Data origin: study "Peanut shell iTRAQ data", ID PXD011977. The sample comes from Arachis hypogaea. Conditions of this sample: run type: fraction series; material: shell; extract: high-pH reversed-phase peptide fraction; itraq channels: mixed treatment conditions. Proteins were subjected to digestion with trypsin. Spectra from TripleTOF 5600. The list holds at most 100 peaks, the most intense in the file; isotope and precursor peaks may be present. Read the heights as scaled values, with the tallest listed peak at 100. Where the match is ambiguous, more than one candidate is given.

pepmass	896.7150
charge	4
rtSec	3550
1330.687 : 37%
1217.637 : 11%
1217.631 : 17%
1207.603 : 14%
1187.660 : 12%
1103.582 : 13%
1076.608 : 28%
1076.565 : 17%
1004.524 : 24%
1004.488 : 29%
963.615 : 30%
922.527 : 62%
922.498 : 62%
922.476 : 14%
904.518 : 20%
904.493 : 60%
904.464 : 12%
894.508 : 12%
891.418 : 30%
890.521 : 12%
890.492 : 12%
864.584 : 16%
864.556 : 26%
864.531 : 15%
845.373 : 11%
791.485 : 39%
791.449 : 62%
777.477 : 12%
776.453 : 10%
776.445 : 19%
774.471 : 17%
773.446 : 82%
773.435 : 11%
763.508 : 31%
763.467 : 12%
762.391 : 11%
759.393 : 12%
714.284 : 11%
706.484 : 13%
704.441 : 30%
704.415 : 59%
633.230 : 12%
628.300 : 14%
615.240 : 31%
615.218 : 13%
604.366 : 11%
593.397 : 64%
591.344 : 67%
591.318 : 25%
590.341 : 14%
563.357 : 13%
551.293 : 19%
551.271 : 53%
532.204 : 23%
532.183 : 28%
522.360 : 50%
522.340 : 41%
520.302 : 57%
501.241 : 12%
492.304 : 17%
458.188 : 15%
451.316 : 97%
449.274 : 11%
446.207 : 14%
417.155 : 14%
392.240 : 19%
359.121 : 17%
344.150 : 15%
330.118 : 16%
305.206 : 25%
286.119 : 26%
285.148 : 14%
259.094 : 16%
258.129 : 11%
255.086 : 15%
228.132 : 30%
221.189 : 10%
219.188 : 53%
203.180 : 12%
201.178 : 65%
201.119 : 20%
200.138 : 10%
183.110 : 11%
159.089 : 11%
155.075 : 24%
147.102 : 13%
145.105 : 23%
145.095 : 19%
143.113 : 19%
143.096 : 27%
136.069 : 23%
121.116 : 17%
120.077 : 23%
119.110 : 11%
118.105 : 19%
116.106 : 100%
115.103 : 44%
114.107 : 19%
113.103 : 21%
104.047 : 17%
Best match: (+304.21)-SGAAISMPGMMDTVLNLGLNDEVVTGLAAK(+304.21) [99%]
Modifications: an iTRAQ 8-plex tag on the N-terminus and an iTRAQ 8-plex tag on K30 | Molecular formula: C140[13C]14H263N39[15N]2O49S3 | Mass error: -17.1 ppm | Explained intensity: 44% | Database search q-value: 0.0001 | Protein: Pyruvate, phosphate dikinase (Ahy_B01g055796, A0A445AX60) | Protein positions: 100-129 | Observed mass: 3582.831 Da
Peak annotations: 116.106: tag reporter, 451.316: y1, 773.446: b6-H2O, 591.344: b4, 593.397: y3, 791.449: b6, 922.498: b7, 904.493: b7-H2O, 704.415: b5, 520.302: b3, 522.360: y2, 115.103: tag reporter, 763.508: y5, 963.615: y7, 864.556: y6, 113.103: tag reporter, 114.107: tag reporter, 392.240: b1, 118.105: tag reporter, 1076.565: b9, 121.116: tag reporter, 359.121: int NDE, 492.304: a3, 458.188: int NDEV, 1207.603: b10, 706.484: y4, 894.508: a7, 763.467: a6, 449.274: b2, 119.110: tag reporter